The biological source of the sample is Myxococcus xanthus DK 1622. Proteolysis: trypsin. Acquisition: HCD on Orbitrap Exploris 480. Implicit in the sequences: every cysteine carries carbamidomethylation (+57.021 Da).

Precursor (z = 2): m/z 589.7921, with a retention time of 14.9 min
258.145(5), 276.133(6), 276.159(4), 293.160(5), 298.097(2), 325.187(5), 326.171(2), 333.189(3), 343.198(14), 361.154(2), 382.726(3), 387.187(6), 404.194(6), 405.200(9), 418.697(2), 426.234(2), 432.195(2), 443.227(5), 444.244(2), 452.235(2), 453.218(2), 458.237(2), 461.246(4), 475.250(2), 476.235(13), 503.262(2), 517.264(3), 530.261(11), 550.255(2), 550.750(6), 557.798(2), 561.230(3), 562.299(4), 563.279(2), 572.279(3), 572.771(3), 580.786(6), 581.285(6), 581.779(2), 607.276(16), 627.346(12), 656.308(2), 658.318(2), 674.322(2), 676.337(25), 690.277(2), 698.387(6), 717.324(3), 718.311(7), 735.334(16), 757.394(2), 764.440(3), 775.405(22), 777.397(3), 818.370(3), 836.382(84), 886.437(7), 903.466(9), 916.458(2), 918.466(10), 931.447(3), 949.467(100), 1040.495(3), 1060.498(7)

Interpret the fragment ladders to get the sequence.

The uncharged mass of the precursor at m/z 589.7921 (2+) is 1177.570 Da.

Stepping through the y ions from the C-terminus, beginning from water plus a proton (19.018):
y2 276.159: +257.141 = a gap that could be E + K, or R + T
y3 405.200: +129.041 = E
y4 476.235: +71.035 = A
y5 607.276: +131.041 = M
y6 735.334: +128.058 = Q
y7 836.382: +101.048 = T
y8 949.467: +113.085 = L/I
What remains between the final y ion and the whole peptide (MH+)? 229.11 = a gap that could be Q + T

We read the b series from the N-terminus, starting from a proton (1.007):
b 343.198: +342.191 = a gap that could be R + W
b 444.244: +101.046 = T

Putting the steps together: {229.11}LTQMAE{257.141}. This is not a full sequence. Leu and Ile weigh the same, so both are written L.

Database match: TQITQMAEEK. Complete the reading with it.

- TQ: calculated 229.106, observed 229.11
- EK: calculated 257.138, observed 257.141
Peptide mass: 1177.565 Da (calculated).

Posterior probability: 0.99
Peak identities: 258.145 -> y2-H2O | 276.159 -> y2 | 325.187 -> b3-H2O | 326.171 -> b3-NH3 | 343.198 -> b3 | 361.154 -> TQM internal | 387.187 -> y3-H2O | 405.200 -> y3 | 418.697 -> y7 2+ | 426.234 -> b4-H2O | 432.195 -> TQMA internal | 444.244 -> b4 | 476.235 -> y4 | 530.261 -> y9-H2O 2+ | 580.786 -> prec-H2O 2+ | 581.285 -> prec-H2O 2+ isotope | 607.276 -> y5 | 717.324 -> y6-H2O | 718.311 -> y6-NH3 | 735.334 -> y6 | 818.370 -> y7-H2O | 836.382 -> y7 | 949.467 -> y8 | 1060.498 -> y9-NH3